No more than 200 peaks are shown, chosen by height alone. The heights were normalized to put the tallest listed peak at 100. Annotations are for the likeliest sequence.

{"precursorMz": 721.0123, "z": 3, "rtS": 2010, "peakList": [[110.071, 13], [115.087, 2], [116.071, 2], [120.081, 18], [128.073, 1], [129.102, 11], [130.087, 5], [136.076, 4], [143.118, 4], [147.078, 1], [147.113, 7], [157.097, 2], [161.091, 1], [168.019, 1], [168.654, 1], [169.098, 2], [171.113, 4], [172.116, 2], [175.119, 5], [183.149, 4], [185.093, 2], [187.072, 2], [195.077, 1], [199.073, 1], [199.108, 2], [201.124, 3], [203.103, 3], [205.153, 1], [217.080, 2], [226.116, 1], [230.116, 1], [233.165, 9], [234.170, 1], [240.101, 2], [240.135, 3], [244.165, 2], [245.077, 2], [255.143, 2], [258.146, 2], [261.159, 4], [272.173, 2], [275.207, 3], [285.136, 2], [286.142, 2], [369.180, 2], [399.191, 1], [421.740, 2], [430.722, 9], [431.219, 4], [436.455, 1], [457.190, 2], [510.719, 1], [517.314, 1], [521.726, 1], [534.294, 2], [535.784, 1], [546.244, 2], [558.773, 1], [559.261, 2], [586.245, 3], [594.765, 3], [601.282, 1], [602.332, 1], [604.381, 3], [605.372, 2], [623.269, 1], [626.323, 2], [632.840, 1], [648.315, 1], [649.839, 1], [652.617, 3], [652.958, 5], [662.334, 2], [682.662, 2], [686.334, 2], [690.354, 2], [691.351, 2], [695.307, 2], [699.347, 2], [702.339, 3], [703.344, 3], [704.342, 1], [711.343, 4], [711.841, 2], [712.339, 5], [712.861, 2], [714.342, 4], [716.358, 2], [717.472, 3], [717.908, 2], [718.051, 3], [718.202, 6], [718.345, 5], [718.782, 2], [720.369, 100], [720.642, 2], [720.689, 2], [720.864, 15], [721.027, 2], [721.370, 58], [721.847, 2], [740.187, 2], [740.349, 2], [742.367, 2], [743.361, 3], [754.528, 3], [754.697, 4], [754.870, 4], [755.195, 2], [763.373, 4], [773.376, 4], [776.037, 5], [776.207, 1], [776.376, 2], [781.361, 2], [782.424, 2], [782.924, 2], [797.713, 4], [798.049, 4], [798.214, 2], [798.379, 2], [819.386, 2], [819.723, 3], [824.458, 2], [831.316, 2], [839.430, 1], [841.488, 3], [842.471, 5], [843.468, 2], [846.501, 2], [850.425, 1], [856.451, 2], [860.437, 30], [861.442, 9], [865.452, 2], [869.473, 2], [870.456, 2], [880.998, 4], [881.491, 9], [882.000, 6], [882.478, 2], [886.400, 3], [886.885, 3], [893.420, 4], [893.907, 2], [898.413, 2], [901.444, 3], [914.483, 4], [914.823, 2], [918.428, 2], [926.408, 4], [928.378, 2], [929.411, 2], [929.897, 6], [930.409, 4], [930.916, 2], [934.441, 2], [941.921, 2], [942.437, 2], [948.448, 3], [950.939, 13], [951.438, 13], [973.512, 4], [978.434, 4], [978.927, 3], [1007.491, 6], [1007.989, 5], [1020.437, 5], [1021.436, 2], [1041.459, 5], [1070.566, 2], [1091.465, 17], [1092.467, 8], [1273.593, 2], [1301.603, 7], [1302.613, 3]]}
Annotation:
- y1 +K, 147.11
- y2 +K, 275.21
- y5 +EEE, 662.33
- y6 +T, 763.37
- y7 +P, 860.44
- y7²⁺, 430.72
- y8 +L, 973.51
- y9 +P, 1070.57
- y9²⁺, 535.78
- y15²⁺, 893.42
- y16²⁺ +D, 950.94
- y17²⁺ +L, 1007.49
- b2 +FL, 261.16
- b8, 1020.44
- b8²⁺, 510.72
- b9 +A, 1091.47
- b9²⁺, 546.24
- b10²⁺ +P, 594.77
- b11 +L, 1301.60
- y1-H2O, 129.10
- y1-NH3, 130.09
- y4-H2O²⁺, 258.15
- y16-H2O²⁺, 941.92
- y16-NH3²⁺, 942.44
- b10-NH3²⁺, 586.25
- a2, 233.17
- int(PTEE), 457.19
- imm F, 120.08
- a2 13C, 234.17
- y7 13C, 861.44
- y16²⁺ 13C, 951.44
- y17²⁺ 13C, 1007.99
- b8 13C, 1021.44
- b9 13C, 1092.47
- b11 13C, 1302.61
Call: FLDDEREDAPLPTEEEKK
Conf.: 99%
Other contenders: none
Chemical formula: C93H145N23O36 | Monoisotopic mass: 2160.0223 Da | Error: -3.3 ppm | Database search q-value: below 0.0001 | Protein: Rap guanine nucleotide exchange factor 4 (Rapgef4, Q9EQZ6) | Residues: 289-306 | Precursor neutral mass: 2160.015 Da | Residues whose order the peaks leave open: D4-D8

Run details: The study covers Homo sapiens and Mus musculus. The study asks what sacsin, the protein lost in the neurodegenerative ataxia ARSACS, does in neurons. Endogenous sacsin was immunoprecipitated from SH-SY5Y cells differentiated into neurons, with SACS knockout cells as the negative control, to find its interactors. Label-free proteomics compared cerebella of 5-month-old Sacs knockout and wild-type mice (3 each, each injected twice). Recorded for this sample: strain: C57BL/6; material: cerebellum; genotype: Sacs knockout; extract: whole tissue lysate (8 M urea); method: Orbitrap Exploris 480. Protease: trypsin. The experiment used HCD for fragmentation.